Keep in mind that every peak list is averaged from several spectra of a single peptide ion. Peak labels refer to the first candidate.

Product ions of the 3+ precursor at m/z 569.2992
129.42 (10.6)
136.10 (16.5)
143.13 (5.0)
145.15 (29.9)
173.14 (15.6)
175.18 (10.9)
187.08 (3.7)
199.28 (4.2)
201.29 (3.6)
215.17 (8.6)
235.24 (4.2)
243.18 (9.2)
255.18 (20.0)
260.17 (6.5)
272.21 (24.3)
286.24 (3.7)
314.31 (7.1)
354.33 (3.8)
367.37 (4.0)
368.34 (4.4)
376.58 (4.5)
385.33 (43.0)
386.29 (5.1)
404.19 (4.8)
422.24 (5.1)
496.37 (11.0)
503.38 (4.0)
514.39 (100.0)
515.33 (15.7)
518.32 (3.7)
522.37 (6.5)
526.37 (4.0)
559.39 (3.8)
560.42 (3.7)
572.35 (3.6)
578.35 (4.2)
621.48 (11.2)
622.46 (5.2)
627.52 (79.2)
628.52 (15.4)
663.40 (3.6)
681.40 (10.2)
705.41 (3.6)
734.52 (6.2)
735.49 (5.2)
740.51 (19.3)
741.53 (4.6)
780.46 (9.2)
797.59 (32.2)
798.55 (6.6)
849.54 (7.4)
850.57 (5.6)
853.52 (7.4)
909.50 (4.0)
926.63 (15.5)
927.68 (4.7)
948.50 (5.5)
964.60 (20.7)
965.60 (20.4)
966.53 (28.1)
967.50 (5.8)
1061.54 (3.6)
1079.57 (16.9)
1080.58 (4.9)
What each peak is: 136.10 imm(Y) | 175.18 y_1 | 243.18 b_2-NH3 | 255.18 y_2-NH3 | 260.17 b_2 | 272.21 y_2 | 314.31 y_5²⁺ | 367.37 y_3-H2O | 368.34 y_3-NH3 | 385.33 y_3 | 386.29 y_3 13C | 496.37 y_4-H2O | 514.39 y_4 | 515.33 y_4 13C | 518.32 b_4 | 627.52 y_5 | 628.52 y_5 13C | 663.40 b_5-H2O | 681.40 b_5 | 740.51 y_6 | 741.53 y_6 13C | 780.46 b_6 | 797.59 y_7 | 798.55 y_7 13C | 909.50 b_7 | 926.63 y_8 | 927.68 y_8 13C | 948.50 b_8-H2O | 966.53 b_8 | 967.50 b_8 13C | 1061.54 b_9-H2O | 1079.57 b_9 | 1080.58 b_9 13C
Peptide matches:
- MKEEYVEGLIEIPR (near certain)
Molecular formula: C76H124N18O24S | Theoretical neutral mass: 1704.8757 Da | Share of listed intensity explained: 71%

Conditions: This sample is of Zea mays origin. The peptide ions were fragmented by HCD. MS2 resolution: low (0.5 m/z tolerance).